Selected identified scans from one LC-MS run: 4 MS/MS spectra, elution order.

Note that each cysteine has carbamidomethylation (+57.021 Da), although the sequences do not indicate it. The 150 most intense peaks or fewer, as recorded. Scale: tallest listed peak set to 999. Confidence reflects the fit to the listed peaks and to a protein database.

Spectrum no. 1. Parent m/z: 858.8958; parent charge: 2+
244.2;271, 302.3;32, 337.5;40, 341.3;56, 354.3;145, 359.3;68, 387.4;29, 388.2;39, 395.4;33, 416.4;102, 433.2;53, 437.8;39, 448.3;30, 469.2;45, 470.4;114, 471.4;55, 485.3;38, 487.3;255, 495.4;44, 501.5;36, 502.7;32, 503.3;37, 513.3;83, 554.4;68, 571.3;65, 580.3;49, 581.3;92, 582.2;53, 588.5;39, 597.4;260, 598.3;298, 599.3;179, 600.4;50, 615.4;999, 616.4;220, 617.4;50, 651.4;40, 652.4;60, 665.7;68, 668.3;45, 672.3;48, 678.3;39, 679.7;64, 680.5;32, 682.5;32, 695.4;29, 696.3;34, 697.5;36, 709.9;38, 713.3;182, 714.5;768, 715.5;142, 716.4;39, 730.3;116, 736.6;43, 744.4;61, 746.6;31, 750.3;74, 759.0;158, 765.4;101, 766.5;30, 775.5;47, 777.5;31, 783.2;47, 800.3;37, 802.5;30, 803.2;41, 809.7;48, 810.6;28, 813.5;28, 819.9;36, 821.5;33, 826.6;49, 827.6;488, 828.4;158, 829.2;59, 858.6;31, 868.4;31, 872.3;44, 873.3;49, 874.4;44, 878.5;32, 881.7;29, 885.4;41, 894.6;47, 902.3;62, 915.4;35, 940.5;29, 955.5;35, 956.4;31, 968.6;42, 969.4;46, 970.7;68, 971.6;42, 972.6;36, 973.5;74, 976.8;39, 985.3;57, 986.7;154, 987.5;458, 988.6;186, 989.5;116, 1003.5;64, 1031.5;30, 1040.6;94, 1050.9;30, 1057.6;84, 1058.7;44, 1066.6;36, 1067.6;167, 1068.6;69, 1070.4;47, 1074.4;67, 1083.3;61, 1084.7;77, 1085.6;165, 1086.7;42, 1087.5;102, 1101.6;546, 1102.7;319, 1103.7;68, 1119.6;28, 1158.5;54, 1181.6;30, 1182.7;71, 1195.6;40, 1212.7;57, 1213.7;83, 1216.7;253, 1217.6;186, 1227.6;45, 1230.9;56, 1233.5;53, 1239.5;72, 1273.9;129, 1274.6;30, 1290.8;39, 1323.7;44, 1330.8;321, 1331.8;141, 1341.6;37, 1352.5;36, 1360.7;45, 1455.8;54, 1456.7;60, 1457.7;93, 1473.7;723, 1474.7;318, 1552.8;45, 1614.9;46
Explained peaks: {"244.2": "y2 +PK", "487.3": "y4 +QD", "615.4": "y5 +Q", "714.5": "y6 +V", "827.6": "y7 +L", "987.5": "y8 +C", "1101.6": "y9 +N", "1216.7": "y10 +D", "1330.8": "y11 +N", "759.0": "y13^2 +GE", "501.5": "b5", "616.4": "b6 +D", "1003.5": "b9 +NCL", "1473.7": "b13", "341.3": "y3-H2O", "470.4": "y4-NH3", "597.4": "y5-H2O", "697.5": "y6-NH3", "598.3": "b6-H2O", "713.3": "b7-NH3", "1085.6": "b10-NH3", "1212.7": "b11-H2O", "1213.7": "b11-NH3", "1456.7": "b13-NH3", "1552.8": "b14-H2O", "730.3": "b7 or y12^2", "617.4": "b6 13C", "715.5": "y6 13C", "828.4": "y7 13C", "988.6": "y8 13C", "1086.7": "b10-NH3 13C", "1102.7": "y9 13C", "1217.6": "y10 13C", "1331.8": "y11 13C", "1474.7": "b13 13C"}
Proposed sequence: ISGENDNCLVQQDPK (99%)
Molecular formula: C69H113N21O28S
Cleavages seen: 10 of 14
Neutral mass: 1715.777 Da

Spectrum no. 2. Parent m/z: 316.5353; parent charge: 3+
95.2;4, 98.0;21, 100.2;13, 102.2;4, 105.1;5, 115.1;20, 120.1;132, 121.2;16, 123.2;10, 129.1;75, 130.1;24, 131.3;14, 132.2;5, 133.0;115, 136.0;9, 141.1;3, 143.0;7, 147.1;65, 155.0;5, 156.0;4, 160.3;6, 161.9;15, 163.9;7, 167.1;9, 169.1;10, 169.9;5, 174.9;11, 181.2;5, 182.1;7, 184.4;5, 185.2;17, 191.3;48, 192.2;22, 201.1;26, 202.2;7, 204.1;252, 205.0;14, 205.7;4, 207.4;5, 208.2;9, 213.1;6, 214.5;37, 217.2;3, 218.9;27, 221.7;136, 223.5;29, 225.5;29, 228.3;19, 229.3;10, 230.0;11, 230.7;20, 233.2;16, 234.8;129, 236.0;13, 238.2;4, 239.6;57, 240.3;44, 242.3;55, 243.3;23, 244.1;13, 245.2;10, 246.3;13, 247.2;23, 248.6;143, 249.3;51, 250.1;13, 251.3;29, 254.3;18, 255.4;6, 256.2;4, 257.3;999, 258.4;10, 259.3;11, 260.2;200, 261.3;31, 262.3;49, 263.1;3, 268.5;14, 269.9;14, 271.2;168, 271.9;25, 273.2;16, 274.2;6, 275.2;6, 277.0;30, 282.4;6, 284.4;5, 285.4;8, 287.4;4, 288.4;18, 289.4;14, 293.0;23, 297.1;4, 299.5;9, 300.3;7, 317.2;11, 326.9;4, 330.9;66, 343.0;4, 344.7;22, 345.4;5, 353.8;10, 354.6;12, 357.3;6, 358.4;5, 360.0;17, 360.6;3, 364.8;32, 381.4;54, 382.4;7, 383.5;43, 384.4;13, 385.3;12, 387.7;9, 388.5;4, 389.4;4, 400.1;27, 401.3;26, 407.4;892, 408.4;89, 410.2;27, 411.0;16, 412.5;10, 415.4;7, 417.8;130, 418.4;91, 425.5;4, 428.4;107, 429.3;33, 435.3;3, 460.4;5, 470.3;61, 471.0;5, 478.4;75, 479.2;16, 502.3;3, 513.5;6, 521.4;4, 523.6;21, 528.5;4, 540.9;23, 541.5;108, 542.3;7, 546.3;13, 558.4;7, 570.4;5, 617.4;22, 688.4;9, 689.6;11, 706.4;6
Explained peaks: {"147.1": "y1 +K", "260.2": "y2 +L", "407.4": "y3 +F", "204.1": "y3^2", "478.4": "y4 +A", "417.8": "y7^2 +KDL", "470.3": "b4", "541.5": "b5 +A", "271.2": "b5^2", "401.3": "b7^2 +FL", "120.1": "Imm-F", "408.4": "y3 13C", "479.2": "y4 13C", "542.3": "b5 13C"}
Proposed sequence: LKDLAFLK (99%)
Molecular formula: C46H78N10O11
Cleavages seen: 5 of 7
Neutral mass: 946.584 Da

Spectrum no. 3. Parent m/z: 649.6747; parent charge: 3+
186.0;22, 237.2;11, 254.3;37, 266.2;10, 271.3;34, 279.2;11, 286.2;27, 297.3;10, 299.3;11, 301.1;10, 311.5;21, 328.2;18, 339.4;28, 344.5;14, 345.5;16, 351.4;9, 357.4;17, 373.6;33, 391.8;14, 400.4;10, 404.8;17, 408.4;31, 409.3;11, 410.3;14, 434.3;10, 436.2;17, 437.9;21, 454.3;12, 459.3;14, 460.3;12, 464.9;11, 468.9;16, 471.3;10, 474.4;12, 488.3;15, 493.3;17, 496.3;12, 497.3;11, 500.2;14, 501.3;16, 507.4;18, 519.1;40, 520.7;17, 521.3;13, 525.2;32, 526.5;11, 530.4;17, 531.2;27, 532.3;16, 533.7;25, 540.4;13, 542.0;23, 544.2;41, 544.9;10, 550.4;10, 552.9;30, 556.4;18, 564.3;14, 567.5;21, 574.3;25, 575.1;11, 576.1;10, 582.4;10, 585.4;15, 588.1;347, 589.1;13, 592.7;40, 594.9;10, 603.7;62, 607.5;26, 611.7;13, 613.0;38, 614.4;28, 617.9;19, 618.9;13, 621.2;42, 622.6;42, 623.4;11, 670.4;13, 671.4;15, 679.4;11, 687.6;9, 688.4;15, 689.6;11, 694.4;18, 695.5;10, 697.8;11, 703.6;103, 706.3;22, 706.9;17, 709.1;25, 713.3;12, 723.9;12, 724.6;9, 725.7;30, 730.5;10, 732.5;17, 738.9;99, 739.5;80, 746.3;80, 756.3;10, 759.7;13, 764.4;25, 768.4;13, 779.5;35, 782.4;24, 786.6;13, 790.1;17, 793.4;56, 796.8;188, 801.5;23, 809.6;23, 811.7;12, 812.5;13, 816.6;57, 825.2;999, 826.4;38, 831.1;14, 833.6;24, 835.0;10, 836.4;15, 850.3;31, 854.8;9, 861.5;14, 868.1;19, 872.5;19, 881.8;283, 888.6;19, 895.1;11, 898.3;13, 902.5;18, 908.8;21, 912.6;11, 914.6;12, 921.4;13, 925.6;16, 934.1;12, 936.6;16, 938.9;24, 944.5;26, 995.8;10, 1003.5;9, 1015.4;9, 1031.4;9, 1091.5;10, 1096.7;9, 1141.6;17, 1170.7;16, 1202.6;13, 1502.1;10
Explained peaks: {"746.3": "y6", "437.9": "y7^2 +K", "703.6": "y12^2", "738.9": "y13^2 +A", "796.8": "y14^2 +D", "825.2": "y15^2 +G", "881.8": "y16^2 +I", "588.1": "y16^3", "186.0": "b2 +AN", "525.2": "b6-NH3"}
Proposed sequence: ANIGDAQAM[Oxidation]GQKPITFLR (99%)
Molecular formula: C84H139N25O26S
Cleavages seen: 7 of 17
Neutral mass: 1946.002 Da

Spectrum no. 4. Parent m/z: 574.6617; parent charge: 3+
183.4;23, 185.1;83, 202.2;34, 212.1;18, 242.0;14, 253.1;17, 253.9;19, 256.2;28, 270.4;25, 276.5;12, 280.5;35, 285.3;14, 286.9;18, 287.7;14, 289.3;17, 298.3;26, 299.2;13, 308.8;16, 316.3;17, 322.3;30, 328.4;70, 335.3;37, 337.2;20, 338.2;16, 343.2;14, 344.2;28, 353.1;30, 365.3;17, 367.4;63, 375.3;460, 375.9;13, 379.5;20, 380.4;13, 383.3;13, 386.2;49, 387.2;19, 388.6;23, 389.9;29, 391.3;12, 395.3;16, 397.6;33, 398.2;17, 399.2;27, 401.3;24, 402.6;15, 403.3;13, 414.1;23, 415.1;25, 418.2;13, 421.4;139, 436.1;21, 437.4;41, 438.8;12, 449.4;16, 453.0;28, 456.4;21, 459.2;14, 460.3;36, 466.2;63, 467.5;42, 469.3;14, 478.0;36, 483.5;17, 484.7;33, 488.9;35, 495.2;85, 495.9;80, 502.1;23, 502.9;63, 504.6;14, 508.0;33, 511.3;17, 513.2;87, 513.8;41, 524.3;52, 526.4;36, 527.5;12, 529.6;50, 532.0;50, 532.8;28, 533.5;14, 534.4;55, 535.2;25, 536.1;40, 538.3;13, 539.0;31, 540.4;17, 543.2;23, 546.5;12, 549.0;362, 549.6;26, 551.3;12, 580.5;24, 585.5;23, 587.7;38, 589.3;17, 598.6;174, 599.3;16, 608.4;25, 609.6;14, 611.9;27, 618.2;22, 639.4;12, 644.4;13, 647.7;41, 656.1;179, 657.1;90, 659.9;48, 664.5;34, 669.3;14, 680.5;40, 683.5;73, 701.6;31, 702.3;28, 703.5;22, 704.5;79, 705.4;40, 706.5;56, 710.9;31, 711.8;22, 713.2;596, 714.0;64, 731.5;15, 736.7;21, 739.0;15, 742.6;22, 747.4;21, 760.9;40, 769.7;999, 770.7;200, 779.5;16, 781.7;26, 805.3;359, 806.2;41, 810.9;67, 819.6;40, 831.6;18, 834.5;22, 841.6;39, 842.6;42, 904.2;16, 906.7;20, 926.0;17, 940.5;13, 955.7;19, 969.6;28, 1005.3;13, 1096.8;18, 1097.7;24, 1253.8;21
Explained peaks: {"437.4": "y3 +VYR", "841.6": "y7", "421.4": "y7^2", "513.2": "y9^2 +AL", "549.0": "y10^2 +A", "598.6": "y11^2 +V", "656.1": "y12^2 +D", "713.2": "y13^2 +N", "769.7": "y14^2 +L", "805.3": "y15^2 +A", "185.1": "b2 +LA", "298.3": "b3 +L"}
Proposed sequence: LALNDVAALHGPIVYR (99%)
Molecular formula: C79H128N22O21
Cleavages seen: 9 of 15
Neutral mass: 1720.963 Da

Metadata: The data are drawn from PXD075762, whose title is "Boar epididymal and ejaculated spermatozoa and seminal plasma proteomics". Organism: Sus scrofa domesticus. The sample: strain: Pietrain; material: epididymal spermatozoa; health: mature fertile; fraction: gel band 18; extract: SDS extraction, SDS-PAGE in-gel tryptic digest. Proteins were subjected to digestion with trypsin. Data were collected with CID fragmentation on LTQ Orbitrap Velos. Fragments were measured at unit resolution, so match them within 0.5 m/z.